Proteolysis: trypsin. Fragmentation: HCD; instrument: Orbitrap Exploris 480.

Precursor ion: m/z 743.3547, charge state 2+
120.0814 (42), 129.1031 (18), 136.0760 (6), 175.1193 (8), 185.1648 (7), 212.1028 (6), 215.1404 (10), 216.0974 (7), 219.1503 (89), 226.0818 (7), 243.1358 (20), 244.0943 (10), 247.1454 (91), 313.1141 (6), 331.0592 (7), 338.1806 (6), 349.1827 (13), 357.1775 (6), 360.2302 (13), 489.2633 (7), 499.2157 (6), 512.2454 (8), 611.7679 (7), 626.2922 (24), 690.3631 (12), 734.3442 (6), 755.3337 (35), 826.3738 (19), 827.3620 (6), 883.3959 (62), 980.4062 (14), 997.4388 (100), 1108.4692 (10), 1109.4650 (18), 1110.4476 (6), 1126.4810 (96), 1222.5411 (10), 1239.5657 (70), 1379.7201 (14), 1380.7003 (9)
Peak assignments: immonium F = 120.0814, immonium Y = 136.0760, y1+ = 175.1193, int(IE-CO) = 215.1404, int(EN-CO) = 216.0974, a2+ = 219.1503, int(EN-H2O) = 226.0818, int(IE) = 243.1358, int(EN) = 244.0943, b2+ = 247.1454, y3+ = 349.1827, int(IEN) = 357.1775, b3+ = 360.2302, y4+ = 512.2454, y11-NH3++ = 611.7679, y5+ = 626.2922, parent-H2O++ = 734.3442, y6+ = 755.3337, y7+ = 826.3738, y8+ = 883.3959, y9-NH3+ = 980.4062, y9+ = 997.4388, y10-H2O+ = 1108.4692, y10-NH3+ = 1109.4650, y10+ = 1126.4810, y11-NH3+ = 1222.5411, y11+ = 1239.5657
Potential peptides:
- FVIENGAENYSSR [confident]
Modified residues: none | Elemental formula: C64H96N18O23 | Monoisotopic mass: 1484.6896 Da | Backbone bonds with an ion: 10 of 12 | Precursor neutral mass: 1484.695 Da | Residues the ladder does not order: F1-V2